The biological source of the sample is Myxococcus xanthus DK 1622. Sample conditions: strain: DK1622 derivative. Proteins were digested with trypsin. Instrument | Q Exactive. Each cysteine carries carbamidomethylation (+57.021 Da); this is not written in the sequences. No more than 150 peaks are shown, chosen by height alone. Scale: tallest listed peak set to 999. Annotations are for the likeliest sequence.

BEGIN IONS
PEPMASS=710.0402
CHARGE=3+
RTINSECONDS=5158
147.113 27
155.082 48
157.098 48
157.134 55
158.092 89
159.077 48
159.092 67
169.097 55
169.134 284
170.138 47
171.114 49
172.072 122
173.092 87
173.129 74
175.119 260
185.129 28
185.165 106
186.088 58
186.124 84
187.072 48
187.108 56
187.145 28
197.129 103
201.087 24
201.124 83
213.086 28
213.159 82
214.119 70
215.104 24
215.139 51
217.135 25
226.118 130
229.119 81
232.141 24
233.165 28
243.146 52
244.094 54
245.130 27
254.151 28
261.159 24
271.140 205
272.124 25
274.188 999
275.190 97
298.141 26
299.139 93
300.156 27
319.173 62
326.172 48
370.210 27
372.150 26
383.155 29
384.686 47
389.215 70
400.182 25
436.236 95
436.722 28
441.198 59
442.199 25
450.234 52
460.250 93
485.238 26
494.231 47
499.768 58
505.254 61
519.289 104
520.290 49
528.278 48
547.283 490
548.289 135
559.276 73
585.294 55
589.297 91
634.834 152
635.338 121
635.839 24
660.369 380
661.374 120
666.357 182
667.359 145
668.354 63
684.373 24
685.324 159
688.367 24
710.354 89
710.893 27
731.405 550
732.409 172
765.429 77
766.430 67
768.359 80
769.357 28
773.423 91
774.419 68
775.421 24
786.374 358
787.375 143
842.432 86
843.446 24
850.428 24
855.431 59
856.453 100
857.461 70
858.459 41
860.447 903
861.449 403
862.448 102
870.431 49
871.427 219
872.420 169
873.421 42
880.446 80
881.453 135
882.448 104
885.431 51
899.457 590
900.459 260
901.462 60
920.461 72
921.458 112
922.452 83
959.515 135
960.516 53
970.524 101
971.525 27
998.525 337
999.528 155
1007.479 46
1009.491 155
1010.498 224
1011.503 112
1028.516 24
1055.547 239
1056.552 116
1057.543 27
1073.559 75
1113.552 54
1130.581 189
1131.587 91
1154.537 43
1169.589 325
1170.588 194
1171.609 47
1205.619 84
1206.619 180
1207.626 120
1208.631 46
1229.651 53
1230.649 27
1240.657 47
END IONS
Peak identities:
157.098	internal VG
157.134	internal AI-CO
158.092	a2
159.077	internal SA
172.072	internal GN
173.092	internal EA-CO
173.129	internal IS-CO
175.119	y1
185.129	internal AI
185.165	internal IV-CO
186.088	b2
186.124	internal NV-CO
187.072	internal AD
187.108	internal DV-CO
187.145	internal TI-CO
197.129	internal TI-H2O
201.087	internal EA
201.124	internal IS
213.159	internal IV
214.119	internal NV
215.104	internal DV
215.139	internal TI
229.119	internal LD
271.140	internal VGN
274.188	y2
275.190	y2+i
300.156	internal VEA
370.210	internal VGNV
384.686	b7-H2O²⁺
389.215	y3
400.182	internal GNVE
450.234	b8²⁺
460.250	y4
499.768	b9²⁺
528.278	b10²⁺
547.283	y5
548.289	y5+i
585.294	b11²⁺
634.834	b12²⁺
635.338	b12²⁺+i
635.839	b12²⁺+2i
660.369	y6
661.374	y6+i
685.324	b6
731.405	y7
732.409	y7+i
768.359	b7-H2O
769.357	b7-H2O+i
786.374	b7
787.375	b7+i
842.432	y8-H2O
860.447	y8
861.449	y8+i
862.448	y8+2i
881.453	b8-H2O
899.457	b8
900.459	b8+i
901.462	b8+2i
959.515	y9
960.516	y9+i
998.525	b9
999.528	b9+i
1055.547	b10
1056.552	b10+i
1073.559	y10
1113.552	y11-NH3
1130.581	y11
1131.587	y11+i
1169.589	b11
1170.588	b11+i
1229.651	y12
1230.649	y12+i
Sequences that fit:
1. NADRLDTIVGNVEAISADVR (prob. 99%)
Formula: C88H150N28O33
Calculated monoisotopic mass: 2127.0920 Da
Precursor mass error: +3.2 ppm
Matched intensity: 67%
Cleavages seen: 15 of 19
Taxon: Myxococcus xanthus
Observed mass: 2127.099 Da